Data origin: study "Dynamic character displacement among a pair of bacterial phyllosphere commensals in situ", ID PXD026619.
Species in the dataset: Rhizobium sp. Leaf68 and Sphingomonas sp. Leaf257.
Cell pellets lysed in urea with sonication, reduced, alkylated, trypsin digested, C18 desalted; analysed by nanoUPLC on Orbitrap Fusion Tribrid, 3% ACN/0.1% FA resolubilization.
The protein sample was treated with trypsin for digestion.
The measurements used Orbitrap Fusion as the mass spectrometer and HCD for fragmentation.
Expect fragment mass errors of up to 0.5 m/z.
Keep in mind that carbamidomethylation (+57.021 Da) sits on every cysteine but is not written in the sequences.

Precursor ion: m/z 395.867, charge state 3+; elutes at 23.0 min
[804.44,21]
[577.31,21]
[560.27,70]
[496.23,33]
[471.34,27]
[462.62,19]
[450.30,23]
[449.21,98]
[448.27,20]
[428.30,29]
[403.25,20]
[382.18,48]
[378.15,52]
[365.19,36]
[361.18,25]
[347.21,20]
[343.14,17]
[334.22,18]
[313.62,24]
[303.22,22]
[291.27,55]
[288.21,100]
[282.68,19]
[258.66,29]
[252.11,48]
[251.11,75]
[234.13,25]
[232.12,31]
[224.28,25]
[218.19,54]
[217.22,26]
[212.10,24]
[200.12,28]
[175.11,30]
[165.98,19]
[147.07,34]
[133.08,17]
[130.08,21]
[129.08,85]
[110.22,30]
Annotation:
| m/z | ion |
|---|---|
| 147.07 | y1 +K |
| 218.19 | y2 +A |
| 378.15 | y3 +C |
| 449.21 | y4 +A |
| 577.31 | y5 +Q |
| 804.44 | y7 +NL |
| 471.34 | y8 2+ +H |
| 382.18 | b3 +MLH |
| 496.23 | b4 +N |
| 129.08 | y1-H2O |
| 200.12 | y2-H2O |
| 361.18 | y3-NH3 |
| 217.22 | a2 |
| 450.30 | y4 M+1 |
Interpretation: MLHNLQACAK 0.99
Mods: only the fixed ones
Backbone bonds with an ion: 8 of 9